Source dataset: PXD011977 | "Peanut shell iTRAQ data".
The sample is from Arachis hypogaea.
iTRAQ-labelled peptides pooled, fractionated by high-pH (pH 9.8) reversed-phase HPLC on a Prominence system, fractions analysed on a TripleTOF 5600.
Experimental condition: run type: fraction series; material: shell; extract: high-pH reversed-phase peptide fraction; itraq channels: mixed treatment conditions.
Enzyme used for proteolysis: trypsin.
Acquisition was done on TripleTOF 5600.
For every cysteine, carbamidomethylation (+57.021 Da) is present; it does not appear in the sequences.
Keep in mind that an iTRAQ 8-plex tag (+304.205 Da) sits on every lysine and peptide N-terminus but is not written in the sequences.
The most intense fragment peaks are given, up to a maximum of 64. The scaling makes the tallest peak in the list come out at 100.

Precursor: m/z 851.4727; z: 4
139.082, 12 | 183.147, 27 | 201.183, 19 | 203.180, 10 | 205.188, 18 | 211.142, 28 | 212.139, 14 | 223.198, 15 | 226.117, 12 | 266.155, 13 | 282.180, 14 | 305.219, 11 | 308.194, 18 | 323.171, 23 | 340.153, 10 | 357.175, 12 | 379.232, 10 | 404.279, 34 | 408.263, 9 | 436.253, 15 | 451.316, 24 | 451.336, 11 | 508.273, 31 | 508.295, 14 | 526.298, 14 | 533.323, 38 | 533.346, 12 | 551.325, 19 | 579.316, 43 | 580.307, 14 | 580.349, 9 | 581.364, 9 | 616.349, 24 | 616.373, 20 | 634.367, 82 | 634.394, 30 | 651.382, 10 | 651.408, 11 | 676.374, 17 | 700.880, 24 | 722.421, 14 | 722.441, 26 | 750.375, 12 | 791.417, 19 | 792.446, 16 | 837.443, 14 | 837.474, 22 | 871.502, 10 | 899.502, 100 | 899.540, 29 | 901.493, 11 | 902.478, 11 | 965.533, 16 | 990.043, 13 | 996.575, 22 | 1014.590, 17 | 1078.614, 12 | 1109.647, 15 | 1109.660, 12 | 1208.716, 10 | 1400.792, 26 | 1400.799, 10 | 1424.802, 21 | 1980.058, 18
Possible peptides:
1. VETPPAPLVTDPPLAEAPPQLQDAAEK, almost certain
Mods: only the fixed ones
Calculated mass: 3401.8544 Da
Error: +2.2 ppm
Matched intensity: 52%
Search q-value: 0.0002
Precursor neutral mass: 3401.862 Da
Residues whose order the peaks leave open: P4-A6, T10-D11, P12-A17, P18-Q20, A25-E26
Ion assignments:
226.117 → internal PQ
282.180 → internal APL
323.171 → internal PPQ
357.175 → internal LQD
379.232 → internal PAPL
404.279 → b1
436.253 → internal PPQL
451.316 → y1
533.323 → b2
579.316 → internal PPLAEA
616.349 → b3-H2O
634.367 → b3
651.408 → y3
700.880 → y10²⁺
722.441 → y4
837.474 → y5
899.502 → b6
965.533 → y6
990.043 → y16²⁺
996.575 → b7
1078.614 → y7
1109.647 → b8
1208.716 → b9
1400.792 → y10
1424.802 → b11